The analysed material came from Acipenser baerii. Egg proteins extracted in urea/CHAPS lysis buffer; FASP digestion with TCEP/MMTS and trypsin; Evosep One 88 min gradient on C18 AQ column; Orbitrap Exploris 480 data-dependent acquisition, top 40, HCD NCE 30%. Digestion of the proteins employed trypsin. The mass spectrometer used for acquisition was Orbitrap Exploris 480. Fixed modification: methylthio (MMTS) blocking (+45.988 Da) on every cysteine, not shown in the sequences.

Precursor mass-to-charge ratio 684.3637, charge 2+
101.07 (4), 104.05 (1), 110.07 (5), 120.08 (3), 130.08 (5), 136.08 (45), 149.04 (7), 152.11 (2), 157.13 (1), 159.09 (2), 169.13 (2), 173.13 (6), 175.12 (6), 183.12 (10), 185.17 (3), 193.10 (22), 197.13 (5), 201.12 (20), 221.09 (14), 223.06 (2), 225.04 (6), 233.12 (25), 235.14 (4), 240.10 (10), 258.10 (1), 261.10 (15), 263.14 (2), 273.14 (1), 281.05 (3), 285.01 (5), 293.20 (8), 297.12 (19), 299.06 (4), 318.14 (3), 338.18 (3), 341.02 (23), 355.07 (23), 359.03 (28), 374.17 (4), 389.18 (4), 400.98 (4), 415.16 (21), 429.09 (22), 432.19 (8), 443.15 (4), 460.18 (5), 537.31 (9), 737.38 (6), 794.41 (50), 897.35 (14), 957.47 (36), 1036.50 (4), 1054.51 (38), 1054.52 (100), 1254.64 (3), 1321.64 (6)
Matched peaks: y5 (537.31); y7 (737.38); y8 (794.41); y9 (957.47); y10 (1054.52); y12 (1254.64); y10-18 (1036.50); a2 (173.13); int PYG (318.14); int PYGA (389.18); immonium Y (136.08)
Top candidate: ISIPYGAEGGYLK - 99%
Molecular formula: C64H98N14O19 | Calculated monoisotopic mass: 1366.7133 Da | Mass error: -0.3 ppm | Backbone bonds with an ion: 6 of 12 | Source protein: Zona pellucida AX (ZPAX, A0A1S6PDB2) | Measured neutral mass: 1366.713 Da